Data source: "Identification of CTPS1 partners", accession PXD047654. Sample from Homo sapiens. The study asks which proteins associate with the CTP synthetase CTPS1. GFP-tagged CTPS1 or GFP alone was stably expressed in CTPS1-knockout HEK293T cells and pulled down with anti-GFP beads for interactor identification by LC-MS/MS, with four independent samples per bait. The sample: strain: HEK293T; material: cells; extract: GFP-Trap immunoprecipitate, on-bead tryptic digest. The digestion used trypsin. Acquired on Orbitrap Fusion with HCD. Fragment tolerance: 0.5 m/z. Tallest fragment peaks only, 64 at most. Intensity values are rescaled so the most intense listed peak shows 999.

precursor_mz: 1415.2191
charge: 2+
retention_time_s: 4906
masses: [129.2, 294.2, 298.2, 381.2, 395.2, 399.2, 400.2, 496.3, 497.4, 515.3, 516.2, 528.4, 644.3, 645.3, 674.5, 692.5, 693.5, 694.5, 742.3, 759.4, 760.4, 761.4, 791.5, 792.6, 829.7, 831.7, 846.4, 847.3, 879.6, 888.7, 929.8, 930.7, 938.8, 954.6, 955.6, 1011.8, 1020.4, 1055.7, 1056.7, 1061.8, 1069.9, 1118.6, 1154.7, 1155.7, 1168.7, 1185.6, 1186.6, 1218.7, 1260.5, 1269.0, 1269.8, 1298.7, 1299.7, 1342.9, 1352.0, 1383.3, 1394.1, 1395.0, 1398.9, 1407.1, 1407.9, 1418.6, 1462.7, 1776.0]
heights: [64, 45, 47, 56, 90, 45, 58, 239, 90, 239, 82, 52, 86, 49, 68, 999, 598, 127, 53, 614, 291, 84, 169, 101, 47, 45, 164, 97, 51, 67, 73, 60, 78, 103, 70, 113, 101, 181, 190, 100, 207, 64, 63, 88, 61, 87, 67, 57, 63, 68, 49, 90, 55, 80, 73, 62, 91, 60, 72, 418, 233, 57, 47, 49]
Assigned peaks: 294.2 = y2+ +FK; 395.2 = y3+ +T; 496.3 = y4+ +T; 692.5 = y6+ +PV; 791.5 = y7+ +V; 954.6 = y8+ +Y; 1055.7 = y9+ +T; 1154.7 = y10+ +V; 400.2 = b3+ +RNE; 515.3 = b4+ +D; 644.3 = b5+ +E; 759.4 = b6+ +D; 846.4 = b7+ +S; 1185.6 = b10+ +PNK; 1298.7 = b11+ +L; 1069.9 = b18++; 674.5 = y6-H2O+; 1352.0 = y12-NH3+; 742.3 = b6-NH3+; 1168.7 = b10-NH3+; 1407.1 = parent-NH3++; 516.2 = b4+ isotope; 760.4 = b6+ isotope; 792.6 = y7+ isotope; 847.3 = b7+ isotope; 955.6 = y8+ isotope; 1186.6 = b10+ isotope; 1299.7 = b11+ isotope
Sequence: RNEDEDSPNKLYTLVTYVPVTTFK [99%]
Mods: none | Calculated monoisotopic mass: 2828.4232 Da | Precursor error: +0.1 ppm | Intensity explained: 60% | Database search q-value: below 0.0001 | Protein: Large ribosomal subunit protein eL31 (RPL31, P62899) | Position in protein: 92-115 | Taxon: Homo sapiens | Observed mass: 2828.424 Da